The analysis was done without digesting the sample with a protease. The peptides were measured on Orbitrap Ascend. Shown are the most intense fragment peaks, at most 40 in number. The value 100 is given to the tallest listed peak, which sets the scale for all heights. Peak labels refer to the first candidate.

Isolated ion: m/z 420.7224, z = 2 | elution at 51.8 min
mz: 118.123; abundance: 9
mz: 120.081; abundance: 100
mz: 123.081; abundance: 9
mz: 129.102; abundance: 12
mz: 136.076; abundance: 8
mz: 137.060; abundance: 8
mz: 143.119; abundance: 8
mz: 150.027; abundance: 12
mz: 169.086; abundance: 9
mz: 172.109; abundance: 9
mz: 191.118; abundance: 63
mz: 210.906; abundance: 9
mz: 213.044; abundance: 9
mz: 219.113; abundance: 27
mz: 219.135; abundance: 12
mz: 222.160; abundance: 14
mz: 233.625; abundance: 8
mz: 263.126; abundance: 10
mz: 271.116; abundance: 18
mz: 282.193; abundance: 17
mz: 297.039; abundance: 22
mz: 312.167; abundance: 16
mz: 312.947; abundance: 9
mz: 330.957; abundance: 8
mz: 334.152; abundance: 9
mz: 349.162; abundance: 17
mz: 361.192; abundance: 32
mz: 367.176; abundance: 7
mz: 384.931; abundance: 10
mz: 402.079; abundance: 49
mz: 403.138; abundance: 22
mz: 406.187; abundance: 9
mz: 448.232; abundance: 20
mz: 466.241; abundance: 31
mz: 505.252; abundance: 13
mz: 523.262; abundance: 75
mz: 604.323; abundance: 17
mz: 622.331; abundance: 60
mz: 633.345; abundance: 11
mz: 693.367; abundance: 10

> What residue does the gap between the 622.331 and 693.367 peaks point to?
Between the peaks lies a gap of 71.036, matching alanine (A), for which the residue mass is 71.037.

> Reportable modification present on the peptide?
None.

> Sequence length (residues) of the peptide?
Peptide length = 9 residues.

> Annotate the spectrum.
312.167: y3 | 466.241: y5 | 233.625: y5^2+ | 523.262: y6 | 622.331: y7 | 693.367: y8 | 219.113: b2 | 191.118: a2 | 349.162: internal-GPGH | 120.081: F immonium

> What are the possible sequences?
FAVGPGHGV [95%]

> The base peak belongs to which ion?
That's F immonium at m/z 120.081, in other words the immonium ion of phenylalanine.

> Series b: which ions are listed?
b2.